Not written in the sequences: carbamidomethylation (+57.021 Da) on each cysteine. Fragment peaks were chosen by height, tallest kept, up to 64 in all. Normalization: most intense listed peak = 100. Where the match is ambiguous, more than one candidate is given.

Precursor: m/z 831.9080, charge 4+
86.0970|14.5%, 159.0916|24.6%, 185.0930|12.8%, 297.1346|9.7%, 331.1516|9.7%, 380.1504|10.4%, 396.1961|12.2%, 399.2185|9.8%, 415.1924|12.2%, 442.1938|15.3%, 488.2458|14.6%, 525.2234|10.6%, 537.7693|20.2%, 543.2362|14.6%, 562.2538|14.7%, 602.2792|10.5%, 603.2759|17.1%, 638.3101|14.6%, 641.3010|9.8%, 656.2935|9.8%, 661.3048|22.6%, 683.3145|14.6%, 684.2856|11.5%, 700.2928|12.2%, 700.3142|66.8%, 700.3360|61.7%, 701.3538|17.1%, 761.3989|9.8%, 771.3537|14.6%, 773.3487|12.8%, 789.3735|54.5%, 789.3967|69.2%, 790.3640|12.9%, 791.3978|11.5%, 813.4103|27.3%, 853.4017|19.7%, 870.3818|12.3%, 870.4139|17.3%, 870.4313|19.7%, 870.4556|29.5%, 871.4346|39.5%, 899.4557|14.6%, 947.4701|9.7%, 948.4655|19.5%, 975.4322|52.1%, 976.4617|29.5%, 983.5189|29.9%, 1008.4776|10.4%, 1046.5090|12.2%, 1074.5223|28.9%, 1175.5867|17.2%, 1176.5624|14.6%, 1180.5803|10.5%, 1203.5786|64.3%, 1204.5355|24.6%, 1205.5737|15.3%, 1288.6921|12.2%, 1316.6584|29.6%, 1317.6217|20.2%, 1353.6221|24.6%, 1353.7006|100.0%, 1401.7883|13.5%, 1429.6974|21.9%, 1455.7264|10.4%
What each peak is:
L/I immonium: 86.0970
W immonium: 159.0916
int PS: 185.0930
b3: 415.1924
int PDTQ: 442.1938
b7++: 488.2458
b8++: 537.7693
int PDTQT: 543.2362
b4: 562.2538
b9++: 602.2792
y5: 603.2759
y6-NH3: 683.3145
y6: 700.3360
b6: 789.3967
y7: 813.4103
y8-NH3: 853.4017
y8: 870.4313
y17++: 948.4655
y9: 983.5189
b8: 1074.5223
y21++: 1175.5867
b9: 1203.5786
b10: 1316.6584
y12: 1353.7006
y25++: 1455.7264
Best hit: REEFVQWVELLPDTQTPSWLGLPNNAER (confidence 99%)
Formula: C150H226N40O46
Precursor error: -16.4 ppm
Explained intensity: 48%
Backbone bonds with an ion: 14 of 27
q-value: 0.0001

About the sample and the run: The sample was sourced from Homo sapiens. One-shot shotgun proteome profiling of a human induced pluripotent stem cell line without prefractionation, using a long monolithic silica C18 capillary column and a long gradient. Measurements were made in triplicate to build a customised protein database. Experimental condition: strain: 201B7 induced pluripotent stem cell line (passage 32); material: cell lysate tryptic digest. Digestion protease: trypsin. Measurements were performed with TripleTOF 5600 as the instrument.